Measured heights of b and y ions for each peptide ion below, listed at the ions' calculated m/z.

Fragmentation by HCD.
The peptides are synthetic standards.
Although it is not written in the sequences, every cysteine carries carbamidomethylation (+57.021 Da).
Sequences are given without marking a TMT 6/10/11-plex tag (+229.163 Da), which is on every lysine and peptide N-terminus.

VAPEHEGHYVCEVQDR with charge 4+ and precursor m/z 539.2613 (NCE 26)
543.780[100%] "b8^2+",806.346[91%] "y6",625.312[65%] "b9^2+",417.210[35%] "b9^3+",646.315[35%] "y5",450.233[34%] "b10^3+",418.204[33%] "y3",517.273[32%] "y4",674.846[32%] "b10^2+",546.591[30%] "b12^3+"
819.383[26%] "b12^2+",503.577[24%] "b11^3+",510.225[21%] "y12^3+",403.677[20%] "y6^2+",696.304[18%] "y11^2+",400.276[16%] "b2",764.833[16%] "y12^2+",382.219[15%] "b5^2+",175.119[12%] "y1",905.415[11%] "y7"
446.740[8%] "b6^2+",362.856[7%] "b8^3+",453.211[7%] "y7^2+",631.783[7%] "y10^2+",754.861[7%] "b11^2+",290.146[6%] "y2",579.614[5%] "b13^3+",868.917[5%] "b13^2+",259.140[4%] "y4^2+",475.251[3%] "b7^2+"
660.642[3%] "b15^3+",1068.478[3%] "y8",585.590[2%] "y14^3+",603.272[2%] "y9^2+",829.355[2%] "y13^2+",892.473[2%] "b6",949.494[2%] "b7",209.606[1%] "y3^2+",329.239[1%] "b1",763.430[1%] "b5"

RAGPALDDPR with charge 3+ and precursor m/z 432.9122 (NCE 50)
175.119[100%] "y1",272.172[68%] "y2",193.639[11%] "b1^2+",306.195[8%] "b4^2+",257.669[5%] "b3^2+",611.383[5%] "b4",341.714[4%] "b5^2+",386.271[3%] "b1",682.420[3%] "b5",514.330[2%] "b3"
455.769[1%] "b7^2+",457.308[1%] "b2"

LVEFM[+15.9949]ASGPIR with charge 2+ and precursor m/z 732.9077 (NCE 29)
343.254[100%] "b1",175.119[67%] "y1",571.365[67%] "b3",1023.538[67%] "b7",1122.561[67%] "y10",442.323[33%] "b2"

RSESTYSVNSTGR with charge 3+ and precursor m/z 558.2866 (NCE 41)
534.263[100%] "y5",175.119[89%] "y1",720.363[71%] "y7",520.764[50%] "b7^2+",420.220[35%] "y4",633.331[35%] "y6",477.248[31%] "b6^2+",627.320[25%] "b9^2+",883.427[24%] "y8",232.140[22%] "y2"
301.677[22%] "b3^2+",345.193[22%] "b4^2+",570.298[17%] "b8^2+",790.426[17%] "b5",395.716[15%] "b5^2+",749.870[15%] "b12^2+",1040.521[13%] "b7",333.188[12%] "y3",193.639[7%] "b1^2+"

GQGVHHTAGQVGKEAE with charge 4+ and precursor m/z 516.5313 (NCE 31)
601.815[100%] "b10^2+",615.676[64%] "b14^3+",651.349[45%] "b11^2+",572.662[34%] "b13^3+",148.060[27%] "y1",537.786[25%] "b9^2+",762.419[25%] "y5",639.355[21%] "b15^3+",401.546[18%] "b10^3+",219.098[16%] "y2"
509.275[12%] "b8^2+",423.233[11%] "b6^2+",473.756[11%] "b7^2+",708.399[9%] "b5",434.569[7%] "b11^3+",453.576[7%] "b12^3+",431.248[5%] "y6^2+",705.398[5%] "y4"

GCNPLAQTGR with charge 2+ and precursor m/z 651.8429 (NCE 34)
561.265[100%] "b3",742.421[56%] "y7",175.119[49%] "y1",771.402[49%] "b5",842.439[41%] "b6",447.222[25%] "b2",287.192[23%] "b1",970.498[23%] "b7",532.284[19%] "y5",856.464[16%] "y8"
333.188[15%] "y3",461.247[14%] "y4",232.140[13%] "y2",1128.567[11%] "b9",658.318[10%] "b4",1016.494[10%] "y9",645.368[7%] "y6",1071.545[6%] "b8"

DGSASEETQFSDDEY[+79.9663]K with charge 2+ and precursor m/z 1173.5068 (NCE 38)
345.197[100%] "b1",376.276[69%] "y1",748.348[67%] "y3",905.405[62%] "b7",776.362[60%] "b6",863.375[58%] "y4",489.251[55%] "b3",560.288[53%] "b4",619.305[47%] "y2",647.320[38%] "b5"
1065.434[37%] "y6",1134.511[37%] "b9",1006.453[28%] "b8",402.219[27%] "b2",1212.502[24%] "y7",1483.639[20%] "b12",1598.666[20%] "b13",978.402[19%] "y5",1281.580[19%] "b10",1441.609[11%] "y9"
1570.651[6%] "y10",1727.708[6%] "b14",1368.612[5%] "b11"

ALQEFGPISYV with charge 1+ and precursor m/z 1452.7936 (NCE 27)
818.461[100%] "b5",875.482[77%] "b6",671.393[73%] "b4",1085.619[70%] "b8",1172.651[45%] "b9",1335.715[39%] "b10",542.350[32%] "b3",414.291[14%] "b2",301.207[10%] "b1",578.318[10%] "y5"
782.408[7%] "y7",972.535[7%] "b7",1039.510[5%] "y9",1152.594[5%] "y10",635.340[4%] "y6",368.182[2%] "y3"

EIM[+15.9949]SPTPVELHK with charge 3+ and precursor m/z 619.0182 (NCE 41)
376.276[100%] "y1",513.335[93%] "y2",257.171[54%] "y2^2+",706.364[47%] "b4",472.297[45%] "b2",619.332[35%] "b3",626.419[34%] "y3",359.213[33%] "b1",904.465[29%] "b6",755.461[28%] "y4"
951.582[23%] "y6",476.295[12%] "y6^2+",854.530[10%] "y5",313.713[9%] "y3^2+",378.234[5%] "y4^2+",427.768[3%] "y5^2+",803.417[3%] "b5",1229.629[3%] "b9",618.861[2%] "y9^2+",1052.630[2%] "y7"
1100.586[2%] "b8",575.345[1%] "y8^2+",1149.683[1%] "y8"

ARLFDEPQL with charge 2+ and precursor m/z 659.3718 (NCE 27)
593.825[100%] "b8^2+",416.748[79%] "b5^2+",481.269[70%] "b6^2+",357.213[42%] "y3",832.488[27%] "b5",961.530[23%] "b6",529.795[22%] "b7^2+",486.256[15%] "y4",260.160[5%] "y2",457.308[3%] "b2"
301.207[2%] "b1",359.234[2%] "b4^2+",570.393[2%] "b3",717.461[2%] "b4",132.102[1%] "y1"

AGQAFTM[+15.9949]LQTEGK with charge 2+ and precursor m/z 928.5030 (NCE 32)
433.297[100%] "y2",486.287[78%] "b3",557.324[67%] "b4",704.393[57%] "b5",663.387[54%] "y4",805.441[46%] "b6",562.340[41%] "y3",301.207[39%] "b1",791.446[37%] "y5",904.530[35%] "y6"
376.276[30%] "y1",358.229[24%] "b2",952.476[13%] "b7",1152.613[11%] "y8",1065.560[9%] "b8",1193.619[9%] "b9",1299.682[9%] "y9",1051.566[7%] "y7",1423.709[7%] "b11",1294.666[4%] "b10"
1370.719[4%] "y10",1480.730[4%] "b12",1555.799[4%] "y12"

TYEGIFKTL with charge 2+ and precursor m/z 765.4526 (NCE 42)
680.345[100%] "b4",331.218[86%] "b1",793.429[72%] "b5",623.324[67%] "b3",737.476[53%] "y4",590.407[45%] "y3",494.281[38%] "b2",907.581[35%] "y6",940.498[33%] "b6",649.381[21%] "b7^2+"
1199.687[18%] "y8",1036.624[16%] "y7",850.560[10%] "y5",699.905[7%] "b8^2+"

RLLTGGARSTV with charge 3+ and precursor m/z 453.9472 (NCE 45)
193.639[100%] "b1^2+",414.269[70%] "b6^2+",647.347[69%] "y7",748.395[44%] "y8",449.787[40%] "b7^2+",118.086[23%] "y1",590.326[21%] "y6",386.271[20%] "b1",385.758[17%] "b5^2+",219.134[16%] "y2"
827.530[16%] "b6",250.181[10%] "b2^2+",861.479[9%] "y9",898.567[9%] "b7",974.563[8%] "y10",357.247[7%] "b4^2+",533.304[7%] "y5",306.723[6%] "b3^2+",499.355[6%] "b2",462.267[5%] "y4"
527.838[3%] "b8^2+",612.439[3%] "b3",770.509[3%] "b5"